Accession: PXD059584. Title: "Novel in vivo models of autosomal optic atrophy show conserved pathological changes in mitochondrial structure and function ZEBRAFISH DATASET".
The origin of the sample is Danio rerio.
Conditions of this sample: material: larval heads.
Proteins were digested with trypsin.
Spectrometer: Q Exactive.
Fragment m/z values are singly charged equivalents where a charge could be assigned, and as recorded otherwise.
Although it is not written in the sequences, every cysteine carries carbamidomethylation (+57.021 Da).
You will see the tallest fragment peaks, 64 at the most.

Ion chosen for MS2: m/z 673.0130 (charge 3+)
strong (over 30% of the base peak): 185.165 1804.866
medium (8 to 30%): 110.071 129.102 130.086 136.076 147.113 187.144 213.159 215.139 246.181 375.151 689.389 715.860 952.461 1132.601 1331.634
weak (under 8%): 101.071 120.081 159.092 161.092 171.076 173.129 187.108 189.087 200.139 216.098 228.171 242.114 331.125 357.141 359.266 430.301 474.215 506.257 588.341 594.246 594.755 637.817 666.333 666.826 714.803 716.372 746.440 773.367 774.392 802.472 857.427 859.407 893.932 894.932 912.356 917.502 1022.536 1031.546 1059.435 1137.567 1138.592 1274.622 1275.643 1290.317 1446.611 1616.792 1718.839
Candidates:
1. IVSTADVGHDEFSTQALVK | 99%
Modifications: none | Formula: C88H141N23O31 | Calculated mass: 2016.0164 Da | Precursor error: +0.4 ppm | Matched intensity: 72% | From protein: Spectrin beta chain (sptbn1, A0AB13A3L2) | Taxon: Danio rerio
Fragment annotation: Q immonium = 101.071; H immonium = 110.071; F immonium = 120.081; y1-H2O = 129.102; y1-NH3 = 130.086; y1 = 147.113; int(ST-CO) = 161.092; int(ST-H2O) = 171.076; a2 = 185.165; int(VS) = 187.108; int(ST) = 189.087; b2 = 213.159; y2-H2O = 228.171; y2 = 246.181; y3 = 359.266; int(STAD) = 375.151; y4 = 430.301; y11 2+ = 637.817; y12 2+ = 666.333; y13 2+ = 715.860; y7 = 746.440; y14 2+ = 773.367; y16 2+ = 859.407; y17-H2O 2+ = 893.932; y18 2+ = 952.461; y9 = 1022.536; y10 = 1137.567; y11 = 1274.622; y12 = 1331.634; y15 = 1616.792; y17 = 1804.866